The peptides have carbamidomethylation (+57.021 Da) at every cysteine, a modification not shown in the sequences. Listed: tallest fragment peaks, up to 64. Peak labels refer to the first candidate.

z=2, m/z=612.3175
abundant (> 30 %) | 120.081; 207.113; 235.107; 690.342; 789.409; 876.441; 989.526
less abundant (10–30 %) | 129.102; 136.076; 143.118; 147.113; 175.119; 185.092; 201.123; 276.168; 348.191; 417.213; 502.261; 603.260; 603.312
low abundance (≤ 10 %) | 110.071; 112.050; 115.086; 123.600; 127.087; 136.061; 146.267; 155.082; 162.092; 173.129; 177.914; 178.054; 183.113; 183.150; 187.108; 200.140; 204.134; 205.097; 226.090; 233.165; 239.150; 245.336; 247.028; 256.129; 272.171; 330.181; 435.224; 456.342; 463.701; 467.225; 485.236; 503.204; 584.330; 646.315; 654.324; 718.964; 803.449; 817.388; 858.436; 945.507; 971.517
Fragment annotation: 175.12 y1 +R, 276.17 y2 +T, 502.26 y4 +PE, 603.31 y5 +T, 690.34 y6 +S, 789.41 y7 +V, 876.44 y8 +S, 989.53 y9 +L, 235.11 b2 +SF, 348.19 b3 +L, 435.22 b4 +S, 485.24 y4-NH3, 858.44 y8-H2O, 971.52 y9-H2O, 330.18 b3-H2O, 417.21 b4-H2O, 207.11 a2, 173.13 int LS-CO, 183.11 int LS-H2O, 187.11 int SV, 201.12 int LS, 120.08 imm F
Peptide: SFLSVSTPETR (confidence 0.99)
Order not fixed by the main ion series: S1-F2, P8-E9

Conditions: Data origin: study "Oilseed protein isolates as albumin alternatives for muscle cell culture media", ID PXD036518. Experimental condition: organism: Brassica napus; material: rapeseed protein isolate; extract: alkaline extraction, acid precipitation, soluble at pH 7.2, ultrafiltration 3 kDa. Proteins were proteolysed with trypsin. The measurements used Orbitrap Exploris 480 as the mass spectrometer and HCD for fragmentation.